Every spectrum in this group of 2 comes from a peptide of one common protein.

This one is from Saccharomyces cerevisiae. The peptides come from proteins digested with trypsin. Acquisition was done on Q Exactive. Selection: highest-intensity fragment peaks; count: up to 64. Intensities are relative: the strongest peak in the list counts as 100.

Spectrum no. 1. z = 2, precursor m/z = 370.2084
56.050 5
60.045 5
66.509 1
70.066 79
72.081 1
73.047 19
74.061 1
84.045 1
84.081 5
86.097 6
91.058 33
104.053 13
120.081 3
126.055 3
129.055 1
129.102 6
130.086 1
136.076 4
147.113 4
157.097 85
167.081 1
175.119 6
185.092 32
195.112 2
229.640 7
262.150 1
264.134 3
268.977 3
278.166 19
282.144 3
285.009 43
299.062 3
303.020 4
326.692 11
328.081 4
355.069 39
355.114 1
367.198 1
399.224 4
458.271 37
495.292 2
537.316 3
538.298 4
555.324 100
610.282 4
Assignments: 175.12 [y1], 262.15 [y2], 458.27 [y4], 229.64 [y4^2+], 555.32 [y5], 278.17 [y5^2+], 326.69 [y6^2+], 185.09 [b2], 282.14 [b3], 537.32 [y5-H2O], 538.30 [y5-NH3], 167.08 [b2-H2O], 264.13 [b3-H2O], 60.05 [a1], 157.10 [a2], 195.11 [PP internal], 70.07 [immonium P], 72.08 [immonium V]
Proposed peptide: SPPPVSR - confident, 99%

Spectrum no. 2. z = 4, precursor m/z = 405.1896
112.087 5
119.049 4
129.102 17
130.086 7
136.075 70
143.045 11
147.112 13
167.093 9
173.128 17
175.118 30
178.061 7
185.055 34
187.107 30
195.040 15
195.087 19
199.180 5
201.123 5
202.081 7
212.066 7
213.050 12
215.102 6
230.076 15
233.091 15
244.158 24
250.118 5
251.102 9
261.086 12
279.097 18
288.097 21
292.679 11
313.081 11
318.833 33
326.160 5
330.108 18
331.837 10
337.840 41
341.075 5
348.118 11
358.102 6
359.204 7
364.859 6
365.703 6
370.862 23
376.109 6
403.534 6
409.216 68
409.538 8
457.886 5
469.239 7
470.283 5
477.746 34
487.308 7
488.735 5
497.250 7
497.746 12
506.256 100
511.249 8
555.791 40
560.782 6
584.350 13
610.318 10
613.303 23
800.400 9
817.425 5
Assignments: 175.12 [y1], 487.31 [y4], 244.16 [y4^2+], 365.70 [y6^2+], 817.43 [y7], 409.22 [y7^2+], 477.75 [y8^2+], 318.83 [y8^3+], 506.26 [y9^2+], 337.84 [y9^3+], 555.79 [y10^2+], 370.86 [y10^3+], 613.30 [y11^2+], 230.08 [b2], 470.28 [y4-NH3], 800.40 [y7-NH3], 497.25 [y9-H2O^2+], 497.75 [y9-NH3^2+], 212.07 [b2-H2O], 213.05 [b2-NH3], 376.11 [b3-NH3], 202.08 [a2], 167.09 [GH-CO internal], 187.11 [DV-CO internal], 195.09 [GH internal], 215.10 [DV internal], 251.10 [YD-CO internal], 279.10 [YD internal], 112.09 [immonium R-NH3], 136.08 [immonium Y]
Proposed peptide: DNYDVGHSNEGVRR - confident, 99%

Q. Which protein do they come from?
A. Protein PAL1 (PAL1, Q05518).

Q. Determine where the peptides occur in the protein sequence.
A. SPPPVSR (121-127), DNYDVGHSNEGVRR (420-433).

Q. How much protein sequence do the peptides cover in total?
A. Coverage 4% (21/499 residues).